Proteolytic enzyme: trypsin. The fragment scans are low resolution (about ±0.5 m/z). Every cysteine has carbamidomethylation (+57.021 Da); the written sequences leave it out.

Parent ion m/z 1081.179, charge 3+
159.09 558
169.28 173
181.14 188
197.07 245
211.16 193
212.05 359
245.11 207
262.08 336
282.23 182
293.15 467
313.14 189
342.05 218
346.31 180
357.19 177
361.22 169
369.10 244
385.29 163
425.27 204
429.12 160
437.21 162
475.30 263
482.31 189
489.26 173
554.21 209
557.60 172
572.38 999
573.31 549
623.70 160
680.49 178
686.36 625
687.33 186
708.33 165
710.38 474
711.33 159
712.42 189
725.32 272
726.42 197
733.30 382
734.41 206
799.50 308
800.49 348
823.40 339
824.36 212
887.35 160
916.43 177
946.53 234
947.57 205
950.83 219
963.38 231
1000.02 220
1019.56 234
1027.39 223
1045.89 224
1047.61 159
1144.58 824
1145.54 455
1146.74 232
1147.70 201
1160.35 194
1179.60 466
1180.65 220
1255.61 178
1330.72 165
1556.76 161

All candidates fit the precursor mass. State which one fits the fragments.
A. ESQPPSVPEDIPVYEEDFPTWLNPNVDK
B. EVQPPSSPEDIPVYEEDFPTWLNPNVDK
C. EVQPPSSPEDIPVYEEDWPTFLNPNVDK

(C)

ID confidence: very strong, 99%
Peak identities:
imm W 159.09
y_3++ 181.14
b_2-H2O+ 211.16
y_2-NH3+ 245.11
y_2+ 262.08
b_3+ 357.19
y_3+ 361.22
b_4-NH3+ 437.21
y_4+ 475.30
y_5+ 572.38
y_6+ 686.36
y_6+ M+1 687.33
b_7-NH3+ 708.33
b_7+ 725.32
y_7+ 799.50
y_8+ 946.53
y_9+ 1047.61
y_10+ 1144.58
y_10+ M+1 1145.54
b_11+ 1179.60
b_11+ M+1 1180.65
y_11+ 1330.72
y_27++ or y_13-H2O+ 1556.76